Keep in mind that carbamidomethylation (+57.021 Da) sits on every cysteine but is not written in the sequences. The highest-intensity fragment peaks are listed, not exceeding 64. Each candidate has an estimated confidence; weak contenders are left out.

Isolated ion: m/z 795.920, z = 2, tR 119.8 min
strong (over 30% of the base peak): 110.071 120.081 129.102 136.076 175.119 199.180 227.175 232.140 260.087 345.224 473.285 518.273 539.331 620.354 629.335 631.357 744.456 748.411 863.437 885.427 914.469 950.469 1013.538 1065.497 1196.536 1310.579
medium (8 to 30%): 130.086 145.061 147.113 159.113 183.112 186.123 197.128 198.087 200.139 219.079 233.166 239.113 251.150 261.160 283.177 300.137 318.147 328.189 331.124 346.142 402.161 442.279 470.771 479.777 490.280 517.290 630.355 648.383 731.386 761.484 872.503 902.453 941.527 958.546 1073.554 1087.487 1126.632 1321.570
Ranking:
1. MSVFIVGIDPTGAAGR [99%]
Mods: none
Elemental formula: C70H115N19O21S
Explained intensity: 21%
Backbone bonds with an ion: 7 of 15
From protein: Multiple PDZ domain protein (Mpdz, Q8VBX6)
Residues: 1361-1376
Neutral mass: 1589.825 Da
Residues the ladder does not order: M1-S2, F4-I5, G7-D9, P10-A14
Fragment matches: 120.081 (immonium F) | 175.119 (y1) | 219.079 (b2) | 232.140 (y2) | 300.137 (b3-H2O) | 318.147 (b3) | 629.335 (y7) | 914.469 (y10) | 1013.538 (y11)
Probable second peptide in the scan: QGVLHLLQSVNMDSDQFQLGR, charge 3, m/z 795.74; its peaks: 345.224 (y3) | 473.285 (y4) | 620.354 (y5) | 648.383 (b6) | 748.411 (y6) | 863.437 (y7) | 950.469 (y8) | 1065.497 (y9) | 1196.536 (y10) | 1310.579 (y11)

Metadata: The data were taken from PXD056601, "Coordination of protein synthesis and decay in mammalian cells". Organism(s): Mus musculus. Digested with trypsin. Instrument used: Orbitrap Exploris 480. Fragmentation used: HCD.